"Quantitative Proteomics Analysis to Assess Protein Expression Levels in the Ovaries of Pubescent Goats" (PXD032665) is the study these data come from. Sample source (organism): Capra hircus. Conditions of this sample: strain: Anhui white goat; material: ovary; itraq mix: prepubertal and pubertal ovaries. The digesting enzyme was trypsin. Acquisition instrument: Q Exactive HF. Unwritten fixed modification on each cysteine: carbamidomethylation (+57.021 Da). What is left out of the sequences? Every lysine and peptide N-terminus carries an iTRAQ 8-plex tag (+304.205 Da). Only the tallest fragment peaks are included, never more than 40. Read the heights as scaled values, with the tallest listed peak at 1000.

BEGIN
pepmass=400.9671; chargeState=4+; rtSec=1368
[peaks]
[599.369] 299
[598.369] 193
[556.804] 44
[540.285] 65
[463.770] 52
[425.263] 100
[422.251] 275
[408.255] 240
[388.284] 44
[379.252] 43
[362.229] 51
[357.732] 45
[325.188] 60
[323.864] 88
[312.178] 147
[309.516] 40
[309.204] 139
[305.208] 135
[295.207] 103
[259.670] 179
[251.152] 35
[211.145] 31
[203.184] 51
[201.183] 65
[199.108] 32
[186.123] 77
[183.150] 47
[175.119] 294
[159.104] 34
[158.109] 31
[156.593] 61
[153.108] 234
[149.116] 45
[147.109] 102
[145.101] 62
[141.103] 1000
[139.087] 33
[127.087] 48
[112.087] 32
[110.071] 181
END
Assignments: 110.071 -> Imm-H, 112.087 -> Imm-R-NH3, 156.593 -> y(2)(2+), 175.119 -> y(1), 259.670 -> b(2)(2+), 309.204 -> b(3)(2+), 312.178 -> y(2), 357.732 -> b(4)(2+), 362.229 -> b(1), 422.251 -> b(5)(2+), 425.263 -> y(3), 540.285 -> y(4)
Leading candidate: GRVPEM[+15.9949]ADLHR
Confidence: confident
Calculated mass: 1599.8458 Da | Precursor error: -4.1 ppm | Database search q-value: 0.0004 | Observed mass: 1599.839 Da | Order not fixed by the main ion series: M6-A7